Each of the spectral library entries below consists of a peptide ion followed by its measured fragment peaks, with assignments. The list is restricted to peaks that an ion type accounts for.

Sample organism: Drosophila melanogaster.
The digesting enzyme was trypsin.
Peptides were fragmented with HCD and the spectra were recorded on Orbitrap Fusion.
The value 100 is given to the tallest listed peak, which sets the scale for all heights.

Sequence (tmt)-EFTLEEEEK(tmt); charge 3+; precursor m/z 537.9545
120.081 5 immonium F
215.139 3 internal-TL
230.170 40 tag ion
231.097 7 internal-EE-CO
241.081 26 internal-EE-H2O
243.133 5 internal-LE
244.157 10 y2-H2O++
259.092 11 internal-EE
331.217 5 a1
359.212 28 b1
376.275 100 y1
478.285 7 a2
487.307 20 y2-H2O
505.317 75 y2
506.280 37 b2
579.333 12 a3
589.317 42 b3-H2O
607.328 95 b3
616.349 15 y3-H2O
634.359 41 y3
692.417 11 a4
702.401 14 b4-H2O
720.411 48 b4
745.391 13 y4-H2O
763.402 27 y4
821.460 7 a5
849.454 42 b5
874.433 6 y5-H2O
892.445 7 y5
978.497 11 b6
How sure: 99%

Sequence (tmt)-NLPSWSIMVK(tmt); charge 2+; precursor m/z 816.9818
159.092 5 immonium W
185.092 2 internal-PS
230.171 48 tag ion
274.119 1 internal-SW
316.219 17 a1
332.165 1 internal-SIM
344.213 100 b1
353.161 3 internal-PSW-H2O
371.172 3 internal-PSW
376.276 38 y1
429.303 44 a2
457.298 54 b2
458.204 6 internal-PSWS
475.345 21 y2
554.351 3 b3
571.289 4 internal-PSWSI
606.386 30 y3
613.389 3 a4
623.373 2 b4-H2O
641.384 10 b4
702.330 3 internal-PSWSIM
719.471 11 y4
799.469 8 a5
806.504 16 y5
807.978 1 parent-H2O++
808.472 5 parent-NH3++
809.453 1 b5-H2O
827.464 6 b5
886.502 2 a6
896.486 4 b6-H2O
914.496 12 b6
992.584 5 y6
999.586 2 a7
1009.570 2 b7-H2O
1027.581 7 b7
1079.616 5 y7
1158.617 5 b8
1176.668 21 y8
1257.691 2 b9
1289.754 2 y9
How sure: 99%

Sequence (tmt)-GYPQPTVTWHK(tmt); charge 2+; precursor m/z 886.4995
159.091 5 immonium W
226.118 20 internal-PQ
230.170 92 tag ion
259.196 11 a1
287.191 63 b1
376.274 78 y1
399.223 6 internal-PTVT
422.259 92 a2
450.253 100 b2
513.333 83 y2
547.306 9 b3
549.317 12 y7++
585.302 5 internal-PTVTW
647.370 27 a4
675.364 65 b4
699.412 37 y3
722.360 6 internal-PTVTWH
800.460 46 y4
845.469 6 a6
873.464 18 b6
877.987 5 parent-NH3++
899.528 13 y5
944.538 10 a7
972.532 20 b7
1000.577 7 y6
1055.570 8 b8-H2O
1073.580 21 b8
1079.617 5 y7-H2O
1097.627 62 y7
1208.661 6 y8-NH3
1225.688 4 y8
1231.664 8 a9
1241.652 4 b9-H2O
1259.657 8 b9
1322.738 36 y9
1396.717 6 b10
How sure: 99%

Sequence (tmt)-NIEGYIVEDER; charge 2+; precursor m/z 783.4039
136.076 6 immonium Y
158.092 5 y1-NH3
175.119 32 y1
230.170 34 tag ion
245.076 3 internal-ED
286.150 4 y2-H2O
287.134 7 y2-NH3
304.161 100 y2
316.217 9 a1
334.175 2 internal-GYI
344.212 33 b1
350.134 2 internal-EGY
402.161 3 y3-NH3
419.188 9 y3
429.301 12 a2
457.296 13 b2
463.218 3 internal-IEGY
548.230 2 y4
558.344 4 a3
586.339 17 b3
643.360 19 b4
647.299 3 y5
760.382 3 y6
774.894 3 parent-NH3++
775.392 3 parent-NH3++ iso1
778.429 13 a5
806.424 32 b5
891.513 3 a6
919.508 18 b6
980.467 13 y8
1018.576 6 b7
1109.509 7 y9
1147.618 3 b8
1148.621 3 b8 iso1
1222.594 4 y10
1223.596 5 y10 iso1
1262.645 9 b9
1263.648 10 b9 iso1
How sure: 99%

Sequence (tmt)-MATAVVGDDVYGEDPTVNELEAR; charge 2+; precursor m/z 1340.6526
158.092 3 y1-NH3
175.119 13 y1
229.129 2 y2-NH3
230.170 37 tag ion
244.092 3 internal-NE
246.155 23 y2
280.165 2 internal-PTV-H2O
298.175 2 internal-PTV
333.215 15 a1
357.176 3 internal-NEL
361.209 31 b1
375.197 2 y3
387.149 3 internal-VGDD
404.251 7 a2
412.218 3 internal-PTVN
432.246 24 b2
465.160 2 internal-YGED
486.218 3 internal-NELE
488.281 9 y4
505.299 6 a3
515.284 4 b3-H2O
533.294 32 b3
541.260 5 internal-PTVNE
576.336 9 a4
586.320 7 b4-H2O
604.331 55 b4
617.323 3 y5
675.404 8 a5
703.399 38 b5
714.341 3 y6-NH3
731.367 4 y6
774.471 2 a6
802.467 15 b6
830.435 3 y7
859.489 3 b7
931.484 2 y8
974.515 6 b8
1010.524 6 y9-H2O
1011.521 7 y9-H2O iso1
1028.534 100 y9
1089.542 14 b9
1143.563 3 y10
1188.608 3 b10
1189.612 4 b10 iso1
1329.628 3 y12
1330.629 4 y12 iso1
1591.755 3 y14
1592.754 5 y14 iso1
1652.762 2 b14
1706.779 3 y15
1707.782 5 y15 iso1
How sure: 99%

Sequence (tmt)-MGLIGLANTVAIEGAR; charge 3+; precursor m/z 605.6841
143.118 5 internal-GL-CO
157.134 4 internal-LA-CO
158.093 6 y1-NH3
171.113 5 internal-GL
175.119 13 y1
185.128 4 internal-LA
186.087 4 internal-AN
198.087 8 internal-NT-H2O
216.098 8 internal-NT
230.170 12 tag ion
269.124 7 internal-ANT-H2O
286.151 6 y3-NH3
287.135 4 internal-ANT
303.177 23 y3
361.211 5 b1
415.194 6 y4-NH3
418.232 12 b2
432.220 16 y4
503.321 13 a3
531.316 53 b3
545.304 22 y5
616.341 72 y6
644.400 24 b4
701.422 100 b5
715.410 30 y7
786.511 11 a6
814.506 33 b6
816.458 12 y8
885.543 17 b7
912.490 6 y9-H2O
913.477 7 y9-NH3
930.501 16 y9
983.528 3 y10-H2O
984.514 5 y10-NH3
999.586 5 b8
1000.589 5 b8 iso1
1001.537 6 y10
1002.540 6 y10 iso1
1082.622 3 b9-H2O
1083.626 4 b9-H2O iso1
How sure: 99%